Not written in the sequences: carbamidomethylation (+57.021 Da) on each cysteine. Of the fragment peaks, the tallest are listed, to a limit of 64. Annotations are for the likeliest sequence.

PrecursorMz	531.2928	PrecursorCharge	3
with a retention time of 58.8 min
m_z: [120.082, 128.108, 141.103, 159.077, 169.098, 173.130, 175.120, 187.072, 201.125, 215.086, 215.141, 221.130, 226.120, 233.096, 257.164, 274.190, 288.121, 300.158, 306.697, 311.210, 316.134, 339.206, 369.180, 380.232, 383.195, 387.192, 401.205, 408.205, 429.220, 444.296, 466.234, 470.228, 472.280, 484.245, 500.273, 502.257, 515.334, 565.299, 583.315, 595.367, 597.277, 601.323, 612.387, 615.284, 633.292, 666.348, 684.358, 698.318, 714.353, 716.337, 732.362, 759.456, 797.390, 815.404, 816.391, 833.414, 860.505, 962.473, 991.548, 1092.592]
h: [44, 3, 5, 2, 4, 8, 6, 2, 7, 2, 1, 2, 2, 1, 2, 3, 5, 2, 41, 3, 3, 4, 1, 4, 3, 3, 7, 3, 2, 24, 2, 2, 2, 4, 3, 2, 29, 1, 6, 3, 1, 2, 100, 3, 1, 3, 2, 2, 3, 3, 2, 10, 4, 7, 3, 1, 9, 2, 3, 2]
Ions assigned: y1 (175.120); y2 (274.190); y4 (444.296); y5 (515.334); y6 (612.387); y6^2 (306.697); y7 (759.456); y7^2 (380.232); y8 (860.505); y9 (991.548); y10 (1092.592); b2 (201.125); b4 (387.192); b5 (500.273); b6 (601.323); b7 (732.362); b8 (833.414); y2-17 (257.164); y6-17 (595.367); b4-18 (369.180); b6-18 (583.315); b7-18 (714.353); b8-18 (815.404); b9-18 (962.473); a2 (173.130); a5 (472.280); int PA-28 (141.103); int TG (159.077); int PA (169.098); int GE (187.072); int TM-18 (215.086); int LT (215.141); int PAG (226.120); int TM (233.096); int TGE (288.121); int GEL (300.158); int PAGI (339.206); int TGEL (401.205); F immonium (120.082)
Sequence: VTGELTMTFPAGIVR
Confidence: almost certain
Modifications: none; Formula: C71H118N18O21S; Theoretical neutral mass: 1590.8440 Da; Precursor mass error: +7.9 ppm; Explained intensity: 88%; Backbone bonds with an ion: 11 of 14; Protein match: F-BAR domain only protein 1 (FCHO1, O14526); Location: 651-665; Taxon: Homo sapiens

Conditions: This sample is of Homo sapiens origin. Peptides were produced with trypsin as the protease. Which fragmentation method? HCD.